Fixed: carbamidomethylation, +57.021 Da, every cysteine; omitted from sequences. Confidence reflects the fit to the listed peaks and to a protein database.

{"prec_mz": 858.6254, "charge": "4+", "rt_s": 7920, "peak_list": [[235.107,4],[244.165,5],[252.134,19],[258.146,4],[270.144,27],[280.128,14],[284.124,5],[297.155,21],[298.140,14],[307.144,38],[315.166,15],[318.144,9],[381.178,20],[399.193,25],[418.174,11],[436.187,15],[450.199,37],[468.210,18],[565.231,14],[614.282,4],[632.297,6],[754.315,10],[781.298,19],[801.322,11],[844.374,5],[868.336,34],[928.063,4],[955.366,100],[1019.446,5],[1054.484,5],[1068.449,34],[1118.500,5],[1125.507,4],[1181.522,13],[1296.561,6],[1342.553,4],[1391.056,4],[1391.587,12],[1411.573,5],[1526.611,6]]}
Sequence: QSVTSFPDADAFHHQVHDDDLLSSSEEECK with an M+1 precursor [probable]
Modified residues: only the fixed ones | Elemental formula: C144H212N40O56S | Calculated monoisotopic mass: 3429.4692 Da | Share of listed intensity explained: 65% | From protein: Emerin (EMD, P50402) | Position in protein: 119-148 | Order not shown by the fragments: Q1-V3, T4-P7, D8-H17, S25-E26, C29-K30
Assigned peaks:
int(SF): 235.107
int(PDA): 284.124
b3-18: 297.155
b3-17: 298.140
y2: 307.144
b3: 315.166
b4-17: 399.193
y3-18: 418.174
y3: 436.187
y4: 565.231
b6-18: 632.297
y6: 781.298
b8-18: 844.374
y7: 868.336
y8: 955.366
y9: 1068.449
y10: 1181.522
y11: 1296.561
y23(2+): 1342.553
y12: 1411.573
y13: 1526.611

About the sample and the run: This sample is of Homo sapiens origin. Proteins were subjected to digestion with trypsin. Method used for fragmentation: HCD.